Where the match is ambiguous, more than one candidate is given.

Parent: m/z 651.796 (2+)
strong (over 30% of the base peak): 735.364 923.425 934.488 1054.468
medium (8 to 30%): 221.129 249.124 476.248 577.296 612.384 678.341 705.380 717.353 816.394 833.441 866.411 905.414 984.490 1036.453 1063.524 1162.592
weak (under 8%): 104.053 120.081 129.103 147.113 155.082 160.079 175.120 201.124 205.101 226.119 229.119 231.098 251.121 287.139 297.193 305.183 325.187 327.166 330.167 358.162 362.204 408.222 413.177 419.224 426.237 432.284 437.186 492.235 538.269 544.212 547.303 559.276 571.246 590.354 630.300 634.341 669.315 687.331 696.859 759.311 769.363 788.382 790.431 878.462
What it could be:
  TFMGMGTTGGGSAK | confident, 99%
Modified residues: none
Calculated mass: 1301.5744 Da
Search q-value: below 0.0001
Peak annotations: 104.053 [M immonium]; 120.081 [F immonium]; 129.103 [y1-H2O]; 147.113 [y1]; 201.124 [y2-NH3]; 221.129 [a2]; 249.124 [b2]; 305.183 [y3]; 362.204 [y4]; 419.224 [y5]; 437.186 [b4]; 476.248 [y6]; 577.296 [y7]; 678.341 [y8]; 717.353 [y9-H2O]; 735.364 [y9]; 866.411 [y10]; 905.414 [y11-H2O]; 923.425 [y11]; 1036.453 [y12-H2O]; 1054.468 [y12]
Apparently also in the isolation window: MTGPAVTEVEGSAEDKVTK (3+, m/z 650.32): 590.354 [y5]; 790.431 [y7]; 934.488 [y9]; 1063.524 [y10]; 1162.592 [y11]

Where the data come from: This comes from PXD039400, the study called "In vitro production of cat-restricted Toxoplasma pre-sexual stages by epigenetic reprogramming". Species listed for the study: Homo sapiens and Toxoplasma gondii RH. The sample: strain: RH AP2XII-1 mAID / AP2XI-2 mAID; material: infected human foreskin fibroblast cells; genotype: AP2XII-1 and AP2XI-2 conditional double knockdown (auxin-inducible degron); treatment: indole-3-acetic acid (AP2 depletion); time: 48 h; medium: DMEM with 10% fetal bovine serum. Digestion protease: trypsin. The instrument was Q Exactive HF.